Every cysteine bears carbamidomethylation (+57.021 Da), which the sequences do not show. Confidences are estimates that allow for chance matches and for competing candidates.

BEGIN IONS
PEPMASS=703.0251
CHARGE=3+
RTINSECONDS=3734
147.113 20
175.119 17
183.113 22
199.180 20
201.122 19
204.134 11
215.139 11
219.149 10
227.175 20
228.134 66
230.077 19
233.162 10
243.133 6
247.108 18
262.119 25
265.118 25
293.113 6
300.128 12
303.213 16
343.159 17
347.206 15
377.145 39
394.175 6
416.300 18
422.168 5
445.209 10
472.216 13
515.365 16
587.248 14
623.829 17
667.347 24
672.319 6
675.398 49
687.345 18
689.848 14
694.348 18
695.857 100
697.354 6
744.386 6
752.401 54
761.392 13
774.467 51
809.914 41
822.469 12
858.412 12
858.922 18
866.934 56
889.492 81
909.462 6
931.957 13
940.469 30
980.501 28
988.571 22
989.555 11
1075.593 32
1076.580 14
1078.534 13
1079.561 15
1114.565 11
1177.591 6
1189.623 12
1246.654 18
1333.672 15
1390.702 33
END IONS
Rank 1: AGVFNDLGSGNSVDVCVIRK - confident, 99%
Modifications: only the fixed ones
Molecular formula: C89H147N27O30S
Monoisotopic mass: 2106.0528 Da
Matched intensity: 67%
Backbone bonds with an ion: 16 of 19
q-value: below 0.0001
Taxon: Nasonia vitripennis
Precursor neutral mass: 2106.053 Da
Fragment annotation:
- y13(2+), 695.857
- y7, 889.492
- b3, 228.134
- y16(2+), 866.934
- y14(2+), 752.401
- y6, 774.467
- y5, 675.398
- y15(2+), 809.914
- FND internal, 377.145
- y13, 1390.702
- y9, 1075.593
- y17(2+), 940.469
- FN internal, 262.119
- y12(2+), 667.347
- y1, 147.113
- ND internal, 230.077
- y13-NH3(2+), 687.345
- y3, 416.300
- y11, 1246.654
- NDL internal, 343.159
- y11(2+), 623.829
- y4, 515.365
- y2, 303.213
- y12, 1333.672
- b6-NH3, 587.248
- b5-NH3, 472.216
- y17-NH3(2+), 931.957
- y16-NH3(2+), 858.412
- y10, 1189.623
- parent-NH3(3+), 697.354

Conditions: Material from Nasonia vitripennis was analysed. Digested with trypsin. The instrument in this experiment was Q Exactive HF.